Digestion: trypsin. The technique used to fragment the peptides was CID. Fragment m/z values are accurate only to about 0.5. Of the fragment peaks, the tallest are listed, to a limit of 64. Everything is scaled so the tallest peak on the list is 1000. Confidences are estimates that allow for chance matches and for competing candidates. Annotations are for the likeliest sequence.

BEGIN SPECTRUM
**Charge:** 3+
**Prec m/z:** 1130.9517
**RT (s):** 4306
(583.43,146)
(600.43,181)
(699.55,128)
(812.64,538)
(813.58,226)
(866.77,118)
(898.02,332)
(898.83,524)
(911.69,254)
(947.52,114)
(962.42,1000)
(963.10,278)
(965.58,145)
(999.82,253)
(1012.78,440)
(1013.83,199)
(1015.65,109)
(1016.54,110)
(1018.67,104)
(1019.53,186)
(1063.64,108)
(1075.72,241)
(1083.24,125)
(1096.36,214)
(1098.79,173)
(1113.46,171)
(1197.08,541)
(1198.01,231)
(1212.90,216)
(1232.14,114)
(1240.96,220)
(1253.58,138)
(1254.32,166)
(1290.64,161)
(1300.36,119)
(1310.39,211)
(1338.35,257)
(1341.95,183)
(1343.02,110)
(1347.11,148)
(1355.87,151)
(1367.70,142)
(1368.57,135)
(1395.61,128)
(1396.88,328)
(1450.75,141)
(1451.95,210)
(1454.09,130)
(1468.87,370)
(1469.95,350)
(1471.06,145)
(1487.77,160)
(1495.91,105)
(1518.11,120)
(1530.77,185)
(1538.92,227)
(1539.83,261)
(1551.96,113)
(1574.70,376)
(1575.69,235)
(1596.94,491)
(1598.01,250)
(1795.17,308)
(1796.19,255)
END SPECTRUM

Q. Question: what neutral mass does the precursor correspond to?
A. The expression (m/z − 1.00728) × 3 evaluates to 3389.833 Da.

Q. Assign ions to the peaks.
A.
600.43	y5
699.55	y6
812.64	y7
911.69	y8
1012.78	y9
1212.90	y11
1341.95	y12
1469.95	y13
1795.17	y16
898.02	y16(2+)
962.42	y17(2+)
1018.67	y18(2+)
1197.08	y21(2+)
1253.58	y22(2+)
1367.70	y24(2+)
1538.92	y27(2+)
1355.87	b12
1468.87	b13
1596.94	b14
1240.96	b22(2+)
1290.64	b23(2+)
1347.11	b24(2+)
1454.09	b26(2+)
1518.11	b27(2+)
1574.70	b28(2+)
583.43	y5-NH3
1551.96	y14-NH3
1451.95	y13-H2O or b13-NH3
813.58	y7 M+1
1013.83	y9 M+1
1343.02	y12 M+1
1471.06	y13 M+1
1598.01	b14 M+1
1796.19	y16 M+1

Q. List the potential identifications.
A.
- VSQSQQDLIDQLLKPEVQESLTVLVDQLPK, probability 0.99

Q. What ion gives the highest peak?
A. The signal at m/z 962.42 corresponds to y17(2+), namely the last 17 residues (KPEVQESLTVLVDQLPK), charge 2+.